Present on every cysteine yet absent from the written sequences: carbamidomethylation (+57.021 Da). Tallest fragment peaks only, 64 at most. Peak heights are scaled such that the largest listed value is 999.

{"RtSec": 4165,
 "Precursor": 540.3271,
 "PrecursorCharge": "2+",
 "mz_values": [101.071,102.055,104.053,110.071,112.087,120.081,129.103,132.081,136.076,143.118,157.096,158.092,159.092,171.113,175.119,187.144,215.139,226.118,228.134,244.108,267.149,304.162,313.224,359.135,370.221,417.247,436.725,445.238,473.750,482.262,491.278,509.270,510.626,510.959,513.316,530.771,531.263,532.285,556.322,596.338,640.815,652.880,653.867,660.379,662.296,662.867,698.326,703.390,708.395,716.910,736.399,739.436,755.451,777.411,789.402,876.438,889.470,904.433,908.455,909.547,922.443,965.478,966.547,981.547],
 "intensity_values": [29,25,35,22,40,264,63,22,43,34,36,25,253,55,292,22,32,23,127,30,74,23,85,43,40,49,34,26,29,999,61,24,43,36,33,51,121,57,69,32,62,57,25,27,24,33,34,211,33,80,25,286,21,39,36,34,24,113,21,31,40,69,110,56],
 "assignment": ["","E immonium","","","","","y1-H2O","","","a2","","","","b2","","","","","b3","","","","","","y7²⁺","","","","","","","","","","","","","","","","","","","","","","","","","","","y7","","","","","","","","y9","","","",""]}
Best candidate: IGGLPIVEGPK (confidence 0.50)
Measured neutral mass: 1078.640 Da

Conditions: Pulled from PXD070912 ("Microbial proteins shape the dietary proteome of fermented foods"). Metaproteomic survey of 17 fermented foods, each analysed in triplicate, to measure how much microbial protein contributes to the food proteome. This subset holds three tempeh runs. Proteins were proteolysed with trypsin. Mass spectrometer: Orbitrap Exploris 480. Fragmentation method: HCD.